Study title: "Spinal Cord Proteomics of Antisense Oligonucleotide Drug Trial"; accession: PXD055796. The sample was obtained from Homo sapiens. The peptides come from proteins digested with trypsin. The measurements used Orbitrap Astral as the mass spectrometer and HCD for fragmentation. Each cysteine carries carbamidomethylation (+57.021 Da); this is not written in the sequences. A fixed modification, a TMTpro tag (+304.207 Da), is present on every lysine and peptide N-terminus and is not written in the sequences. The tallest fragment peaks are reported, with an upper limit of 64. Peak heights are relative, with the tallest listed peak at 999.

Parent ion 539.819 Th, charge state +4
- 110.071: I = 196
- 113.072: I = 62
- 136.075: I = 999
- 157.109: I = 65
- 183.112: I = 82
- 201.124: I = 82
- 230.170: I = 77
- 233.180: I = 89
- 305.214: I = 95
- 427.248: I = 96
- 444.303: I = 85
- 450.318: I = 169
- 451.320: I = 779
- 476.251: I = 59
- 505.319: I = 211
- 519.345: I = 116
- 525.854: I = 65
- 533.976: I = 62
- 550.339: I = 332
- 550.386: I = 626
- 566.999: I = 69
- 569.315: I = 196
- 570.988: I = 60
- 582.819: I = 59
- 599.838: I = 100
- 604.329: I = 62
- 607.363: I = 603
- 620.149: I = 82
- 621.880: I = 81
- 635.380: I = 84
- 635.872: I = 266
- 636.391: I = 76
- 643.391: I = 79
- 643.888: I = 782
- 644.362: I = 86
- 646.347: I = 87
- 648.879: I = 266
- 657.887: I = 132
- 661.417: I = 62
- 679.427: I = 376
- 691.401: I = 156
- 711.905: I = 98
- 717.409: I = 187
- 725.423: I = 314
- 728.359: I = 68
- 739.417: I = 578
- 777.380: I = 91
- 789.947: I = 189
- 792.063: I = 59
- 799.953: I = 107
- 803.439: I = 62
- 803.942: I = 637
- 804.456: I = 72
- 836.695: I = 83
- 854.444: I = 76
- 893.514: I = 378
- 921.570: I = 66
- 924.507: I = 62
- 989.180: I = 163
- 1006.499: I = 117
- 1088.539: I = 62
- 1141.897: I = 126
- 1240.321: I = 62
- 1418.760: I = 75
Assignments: 136.08 imm. Y | 305.21 tag ion | 444.30 b5++ | 451.32 y1 | 519.35 b2 | 550.34 b7++ | 550.39 y2 | 607.36 b8++ | 648.88 b9-H2O++ | 657.89 b9++ | 661.42 y3-H2O | 679.43 y3 | 739.42 b10++ | 803.94 b11++
Likeliest peptide: TLIVRPDNTYEVK (99%)
Formula: C85[13C]14H164N20[15N]4O28
Monoisotopic mass: 2155.2498 Da
Bonds covered: 8 of 12
Protein match: Calreticulin (CALR, P27797)
Location: 173-185
Taxon: Homo sapiens
Measured neutral mass: 2155.247 Da
Termini: one end was not made by the enzyme
Residues whose order the peaks leave open: T1-L2, I3-R5, P6-D7